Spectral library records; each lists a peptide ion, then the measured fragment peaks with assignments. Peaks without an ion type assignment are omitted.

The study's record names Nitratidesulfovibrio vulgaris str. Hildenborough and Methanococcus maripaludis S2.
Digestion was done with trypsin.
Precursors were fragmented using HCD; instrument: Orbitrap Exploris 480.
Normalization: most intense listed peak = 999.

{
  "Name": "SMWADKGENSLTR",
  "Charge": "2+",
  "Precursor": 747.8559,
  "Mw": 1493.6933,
  "peak_list": [[104.053,18,"immonium M"],[159.092,755,"immonium W"],[175.120,88,"y1"],[191.085,202,"a2"],[219.080,115,"b2"],[230.129,22,"internal WA-28"],[244.130,46,"internal DK"],[258.124,76,"internal WA"],[259.140,21,"y2-17"],[276.167,53,"y2"],[318.129,26,"internal MW"],[373.152,166,"internal WAD"],[405.160,359,"b3"],[430.197,19,"internal DKGE"],[452.747,127,"y8^2+"],[476.196,128,"b4"],[476.286,52,"y4"],[501.246,44,"internal WADK"],[510.259,138,"y9^2+"],[536.772,23,"y10-18^2+"],[545.779,287,"y10^2+"],[553.738,20,"b10^2+"],[590.327,130,"y5"],[591.224,91,"b5"],[629.810,47,"y11-18^2+"],[630.307,143,"y11-17^2+"],[638.818,999,"y11^2+"],[701.356,17,"y6-18"],[704.338,139,"y12^2+"],[719.373,114,"y6"],[738.850,160,"parent-18^2+"],[739.343,157,"parent-17^2+"],[776.391,987,"y7"],[904.487,467,"y8"],[1001.505,23,"y9-18"],[1002.485,27,"y9-17"],[1019.513,677,"y9"],[1072.532,19,"y10-18"],[1090.551,644,"y10"],[1276.632,317,"y11"]]
}
Chance of being right: 0.99

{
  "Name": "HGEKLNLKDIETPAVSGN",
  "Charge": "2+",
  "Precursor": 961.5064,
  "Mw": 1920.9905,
  "peak_list": [[110.071,167,"immonium H"],[133.061,68,"y1"],[169.098,147,"internal PA"],[190.083,88,"y2"],[195.088,154,"b2"],[268.166,187,"internal PAV"],[277.116,109,"y3"],[324.131,104,"b3"],[355.198,78,"internal PAVS"],[369.214,64,"internal TPAV"],[376.183,146,"y4"],[452.225,105,"b4"],[526.260,60,"y6-18"],[527.251,140,"y6-17"],[544.273,999,"y6"],[547.298,119,"b5-18"],[565.310,65,"b5"],[645.322,263,"y7"],[679.353,141,"b6"],[689.870,286,"b12^2+"],[738.402,73,"b13^2+"],[764.909,109,"b14-18^2+"],[765.411,137,"b14-17^2+"],[773.918,620,"b14^2+"],[792.441,254,"b7"],[814.444,168,"b15-18^2+"],[814.950,203,"b15-18^2+ M+1"],[823.451,819,"b15^2+"],[857.967,146,"b16-18^2+"],[858.456,104,"b16-17^2+"],[866.968,305,"b16^2+"],[886.480,125,"b17-18^2+"],[886.969,99,"b17-17^2+"],[887.459,61,"y9"],[895.481,169,"b17^2+"],[920.529,183,"b8"],[952.497,248,"parent-18^2+"],[952.992,719,"parent-17^2+"],[1035.561,182,"b9"],[1130.578,96,"y11"],[1148.645,185,"b10"],[1277.689,279,"b11"],[1357.705,60,"y13"],[1360.720,207,"b12-18"],[1378.737,419,"b12"]]
}
Chance of being right: 0.99

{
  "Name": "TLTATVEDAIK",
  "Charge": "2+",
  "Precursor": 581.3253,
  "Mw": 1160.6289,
  "peak_list": [[129.103,47,"y1-18"],[130.087,25,"y1-17"],[145.098,76,"internal TA-28"],[147.113,67,"y1"],[155.082,24,"internal TA-18"],[173.093,55,"internal TA"],[187.145,999,"a2"],[201.124,26,"internal TV"],[215.140,299,"b2"],[260.198,30,"y2"],[274.142,21,"internal TAT"],[298.177,66,"b3-18"],[316.187,60,"b3"],[331.235,60,"y3"],[369.214,41,"b4-18"],[401.207,20,"internal ATVE"],[446.263,76,"y4"],[465.252,104,"y9-18^2+"],[521.796,24,"y10-18^2+"],[572.318,69,"parent-18^2+"],[575.305,106,"y5"],[674.377,125,"y6"],[775.423,330,"y7"],[846.459,242,"y8"],[929.495,67,"y9-18"],[947.508,675,"y9"]]
}
Chance of being right: 0.99